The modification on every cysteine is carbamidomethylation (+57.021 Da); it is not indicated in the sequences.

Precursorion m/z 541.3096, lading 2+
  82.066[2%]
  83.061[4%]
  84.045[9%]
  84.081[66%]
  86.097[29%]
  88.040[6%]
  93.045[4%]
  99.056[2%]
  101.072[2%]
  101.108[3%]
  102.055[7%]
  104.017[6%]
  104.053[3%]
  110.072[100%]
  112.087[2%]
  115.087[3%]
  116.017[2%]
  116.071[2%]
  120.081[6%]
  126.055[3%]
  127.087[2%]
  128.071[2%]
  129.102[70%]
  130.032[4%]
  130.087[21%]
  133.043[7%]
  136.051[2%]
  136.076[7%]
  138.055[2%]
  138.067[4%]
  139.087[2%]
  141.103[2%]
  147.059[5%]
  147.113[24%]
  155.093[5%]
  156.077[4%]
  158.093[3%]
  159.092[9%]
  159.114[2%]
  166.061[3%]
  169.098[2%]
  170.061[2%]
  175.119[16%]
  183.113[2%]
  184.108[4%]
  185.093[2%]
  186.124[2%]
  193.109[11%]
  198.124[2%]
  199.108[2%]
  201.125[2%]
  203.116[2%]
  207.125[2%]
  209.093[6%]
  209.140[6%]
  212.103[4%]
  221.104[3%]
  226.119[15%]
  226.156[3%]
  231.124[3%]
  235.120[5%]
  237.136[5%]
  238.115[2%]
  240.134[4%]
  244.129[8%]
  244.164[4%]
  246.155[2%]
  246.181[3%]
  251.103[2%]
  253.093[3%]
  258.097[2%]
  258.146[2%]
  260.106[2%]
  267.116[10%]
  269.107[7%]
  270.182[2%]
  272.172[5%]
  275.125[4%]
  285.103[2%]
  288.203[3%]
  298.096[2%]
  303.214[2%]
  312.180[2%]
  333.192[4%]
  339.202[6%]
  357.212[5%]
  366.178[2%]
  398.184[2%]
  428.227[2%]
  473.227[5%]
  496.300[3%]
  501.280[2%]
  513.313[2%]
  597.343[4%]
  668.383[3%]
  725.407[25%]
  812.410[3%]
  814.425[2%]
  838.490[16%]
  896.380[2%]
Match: DKLGATALHR (firm, 99%)
Modified residues: none | Molecular formula: C46H80N16O14 | Monoisotopic mass: 1080.6040 Da | Mass error: +0.6 ppm | Intensity explained: 44% | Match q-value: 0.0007 | Observed mass: 1080.605 Da | Residues whose order the peaks leave open: D1-K2, A7-L8
Annotation: 175.119 is y1, 312.180 is y2, 496.300 is y4, 597.343 is y5, 668.383 is y6, 725.407 is y7, 838.490 is y8, 244.129 is b2, 357.212 is b3, 158.093 is y1-NH3, 226.119 is b2-H2O, 339.202 is b3-H2O, 88.040 is a1, 84.081 is Imm-K-NH3, 86.097 is Imm-L/I, 101.108 is Imm-K, 110.072 is Imm-H, 112.087 is Imm-R-NH3

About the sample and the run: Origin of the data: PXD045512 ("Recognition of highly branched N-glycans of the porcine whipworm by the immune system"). The biological material was derived from Trichuris suis. SDS-PAGE band excised, reduced, alkylated, in-gel trypsin digestion; nano-LC on Acclaim PepMap C18 (25 cm) with acetonitrile/formic acid gradient; Q Exactive HF Orbitrap, positive mode, top-10 HCD data-dependent acquisition. Proteolytic enzyme: trypsin.